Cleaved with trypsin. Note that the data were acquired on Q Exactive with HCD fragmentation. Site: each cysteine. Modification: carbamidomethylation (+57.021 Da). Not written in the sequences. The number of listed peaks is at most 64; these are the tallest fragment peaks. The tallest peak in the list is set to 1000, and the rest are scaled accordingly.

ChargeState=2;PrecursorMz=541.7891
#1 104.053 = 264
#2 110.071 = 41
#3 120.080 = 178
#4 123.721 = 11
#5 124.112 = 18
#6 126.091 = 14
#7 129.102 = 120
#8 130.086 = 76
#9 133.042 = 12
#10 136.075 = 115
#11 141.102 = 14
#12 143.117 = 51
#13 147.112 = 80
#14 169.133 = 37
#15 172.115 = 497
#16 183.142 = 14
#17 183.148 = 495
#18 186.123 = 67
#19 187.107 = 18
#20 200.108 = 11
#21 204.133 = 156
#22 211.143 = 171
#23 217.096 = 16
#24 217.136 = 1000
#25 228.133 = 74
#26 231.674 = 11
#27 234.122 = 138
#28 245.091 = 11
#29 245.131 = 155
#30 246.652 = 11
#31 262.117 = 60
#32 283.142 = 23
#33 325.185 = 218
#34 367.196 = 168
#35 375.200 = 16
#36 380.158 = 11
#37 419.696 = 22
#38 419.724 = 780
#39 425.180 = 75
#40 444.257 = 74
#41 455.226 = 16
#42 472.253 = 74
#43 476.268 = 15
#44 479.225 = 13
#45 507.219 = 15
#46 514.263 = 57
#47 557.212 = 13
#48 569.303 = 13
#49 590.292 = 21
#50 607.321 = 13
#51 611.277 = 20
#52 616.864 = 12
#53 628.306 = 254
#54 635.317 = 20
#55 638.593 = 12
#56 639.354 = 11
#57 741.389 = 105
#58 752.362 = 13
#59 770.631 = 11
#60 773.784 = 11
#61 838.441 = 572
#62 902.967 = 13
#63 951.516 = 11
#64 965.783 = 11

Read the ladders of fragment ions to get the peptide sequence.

With m/z 541.7891 and charge 2+, the precursor has a neutral mass of 1081.564 Da.

Here is the y series, read from the C-terminus and starting from water plus a proton (19.018):
y1 147.112: +128.094 = K
y2 204.133: +57.021 = G
y3 367.196: +163.063 = Y
y4 514.263: +147.067 = F
y5 628.306: +114.043 = N
y6 741.389: +113.083 = L/I
y7 838.441: +97.052 = P
y8 951.516: +113.075 = L/I
Last y ion to whole peptide (MH+): 131.05 = M

Series: b; read from: N-terminus; start: a proton (1.007):
b2 245.131: +244.124 = a gap that may be F + P, or L/I + M (this step gives no order)
b? 569.303: +324.172 = a gap that this step does not resolve

Answer: the peptide is MLPINFYGK, with calculated mass 1081.563 Da. Caveat: nothing in these steps tells L from I.

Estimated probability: 0.99
Peak identities:
- 104.05: Imm-M
- 120.08: Imm-F
- 129.10: y1-H2O
- 130.09: y1-NH3
- 136.08: Imm-Y
- 147.11: y1
- 183.15: internal-LP-CO
- 186.12: y2-H2O
- 187.11: y2-NH3
- 204.13: y2
- 211.14: internal-LP
- 217.14: a2
- 228.13: internal-IN
- 234.12: internal-NF-CO
- 245.13: b2
- 262.12: internal-NF
- 325.19: internal-PIN
- 367.20: y3
- 375.20: internal-INF
- 419.72: y7++
- 425.18: internal-NFY
- 472.25: internal-PINF
- 476.27: y8++
- 514.26: y4
- 569.30: b5
- 611.28: y5-NH3
- 628.31: y5
- 635.32: internal-PINFY
- 741.39: y6
- 838.44: y7
- 951.52: y8